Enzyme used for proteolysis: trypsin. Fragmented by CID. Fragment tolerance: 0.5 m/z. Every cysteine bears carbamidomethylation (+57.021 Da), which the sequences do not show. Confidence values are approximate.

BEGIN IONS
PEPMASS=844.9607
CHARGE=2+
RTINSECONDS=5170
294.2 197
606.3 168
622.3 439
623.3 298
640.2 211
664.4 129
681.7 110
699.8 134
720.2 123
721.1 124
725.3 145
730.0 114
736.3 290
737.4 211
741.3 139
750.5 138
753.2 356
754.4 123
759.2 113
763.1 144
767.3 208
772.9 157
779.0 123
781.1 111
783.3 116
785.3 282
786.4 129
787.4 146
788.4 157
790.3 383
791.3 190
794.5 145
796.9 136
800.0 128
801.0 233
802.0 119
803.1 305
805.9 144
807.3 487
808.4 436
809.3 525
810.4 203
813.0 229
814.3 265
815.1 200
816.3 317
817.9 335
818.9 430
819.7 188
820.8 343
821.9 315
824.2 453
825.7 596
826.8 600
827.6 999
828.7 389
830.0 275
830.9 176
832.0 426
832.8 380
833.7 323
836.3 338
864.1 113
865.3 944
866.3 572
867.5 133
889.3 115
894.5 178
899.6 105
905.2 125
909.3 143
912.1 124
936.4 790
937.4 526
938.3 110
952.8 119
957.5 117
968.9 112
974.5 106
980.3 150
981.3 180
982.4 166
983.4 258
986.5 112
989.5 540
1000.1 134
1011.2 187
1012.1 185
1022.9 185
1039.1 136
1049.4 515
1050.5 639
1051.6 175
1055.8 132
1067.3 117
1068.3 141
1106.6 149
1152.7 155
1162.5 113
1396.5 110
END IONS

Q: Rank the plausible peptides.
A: ANINNLLAGWTQVFK
Assignment confidence: very strong, 99%

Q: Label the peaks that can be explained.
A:
mz,ion
294.2,y2
622.3,y5
865.3,y7
936.4,y8
1049.4,y9
1162.5,y10
809.3,y14^2
640.2,b6
753.2,b7
824.2,b8
1067.3,b10
736.3,b7-17
754.4,b7 iso1
866.3,y7 iso1
937.4,y8 iso1